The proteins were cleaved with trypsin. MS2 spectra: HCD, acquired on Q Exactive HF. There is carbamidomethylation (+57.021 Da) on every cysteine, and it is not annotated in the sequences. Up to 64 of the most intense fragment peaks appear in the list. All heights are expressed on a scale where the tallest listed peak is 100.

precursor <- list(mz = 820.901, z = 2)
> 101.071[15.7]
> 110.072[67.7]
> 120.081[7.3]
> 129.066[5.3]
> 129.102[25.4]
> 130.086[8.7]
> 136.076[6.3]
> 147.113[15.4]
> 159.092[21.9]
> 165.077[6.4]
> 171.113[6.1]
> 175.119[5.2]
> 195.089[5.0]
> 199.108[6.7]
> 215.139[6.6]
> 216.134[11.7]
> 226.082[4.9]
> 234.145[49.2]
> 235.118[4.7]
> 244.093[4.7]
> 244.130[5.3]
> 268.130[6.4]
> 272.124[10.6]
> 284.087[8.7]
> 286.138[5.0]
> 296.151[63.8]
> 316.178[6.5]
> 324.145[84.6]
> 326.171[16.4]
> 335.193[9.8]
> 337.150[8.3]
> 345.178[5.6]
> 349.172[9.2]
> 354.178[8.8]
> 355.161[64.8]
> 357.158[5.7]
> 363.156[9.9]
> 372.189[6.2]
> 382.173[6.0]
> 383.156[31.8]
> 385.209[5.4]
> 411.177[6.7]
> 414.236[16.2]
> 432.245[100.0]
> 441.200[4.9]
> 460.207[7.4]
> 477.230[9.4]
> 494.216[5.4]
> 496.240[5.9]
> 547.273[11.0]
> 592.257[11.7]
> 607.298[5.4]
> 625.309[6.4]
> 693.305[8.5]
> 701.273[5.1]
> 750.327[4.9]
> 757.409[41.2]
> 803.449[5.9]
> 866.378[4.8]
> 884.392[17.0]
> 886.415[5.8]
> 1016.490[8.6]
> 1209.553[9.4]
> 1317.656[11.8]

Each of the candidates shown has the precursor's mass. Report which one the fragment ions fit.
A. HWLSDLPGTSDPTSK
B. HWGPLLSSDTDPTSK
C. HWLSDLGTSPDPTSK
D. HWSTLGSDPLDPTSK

Answer D: HWSTLGSDPLDPTSK. The counts of b and y ions that match are 8 for A, 9 for B, 8 for C and 13 for D.

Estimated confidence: firm, 99%
Peak identities: [(110.07, "H immonium"), (129.10, "y1-H2O"), (130.09, "y1-NH3"), (147.11, "y1"), (159.09, "W immonium"), (171.11, "int LG"), (199.11, "int PT"), (215.14, "int TL"), (216.13, "y2-H2O"), (234.15, "y2"), (268.13, "int PTS-H2O"), (286.14, "int PTS"), (296.15, "a2"), (324.15, "b2"), (326.17, "int DPL"), (335.19, "y3"), (411.18, "b3"), (414.24, "y4-H2O"), (432.25, "y4"), (441.20, "int DPLD"), (494.22, "b4-H2O"), (547.27, "y5"), (607.30, "b5-H2O"), (625.31, "b5"), (757.41, "y7"), (866.38, "b8-H2O"), (884.39, "b8"), (1016.49, "y10"), (1209.55, "b11"), (1317.66, "y13")]